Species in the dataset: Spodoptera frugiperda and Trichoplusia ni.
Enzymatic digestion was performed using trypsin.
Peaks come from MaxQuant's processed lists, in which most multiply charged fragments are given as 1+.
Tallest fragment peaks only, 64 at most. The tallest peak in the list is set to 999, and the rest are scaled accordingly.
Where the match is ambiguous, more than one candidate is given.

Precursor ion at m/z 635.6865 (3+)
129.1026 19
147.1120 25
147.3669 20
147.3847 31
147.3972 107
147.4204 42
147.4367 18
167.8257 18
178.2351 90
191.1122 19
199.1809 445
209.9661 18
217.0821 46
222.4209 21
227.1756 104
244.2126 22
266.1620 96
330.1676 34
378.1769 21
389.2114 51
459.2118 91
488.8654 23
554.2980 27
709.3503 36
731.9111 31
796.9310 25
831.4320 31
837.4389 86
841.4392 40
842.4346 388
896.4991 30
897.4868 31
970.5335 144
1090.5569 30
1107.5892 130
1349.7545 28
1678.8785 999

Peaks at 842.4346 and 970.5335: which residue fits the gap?
For a gap of 128.0989, the match is lysine (K), with residue mass 128.0950.

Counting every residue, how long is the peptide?
Residues: 16.

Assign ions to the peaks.
y1 +K (147.1120), y3 +NQ (389.2114), y7 (842.4346), y8 +K (970.5335), y9 +H (1107.5892), y9++ (554.2980), y12++ +IEI (731.9111), y14 +SE (1678.8785), b2 +LI (227.1756), y1-H2O (129.1026), y9-NH3 (1090.5569), y14-NH3++ (831.4320), a2 (199.1809), int SE (217.0821), int HK (266.1620), int ISE (330.1676), int SEIE (459.2118)

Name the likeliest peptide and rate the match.
1. LISEIEIHKPLQDNQK	0.99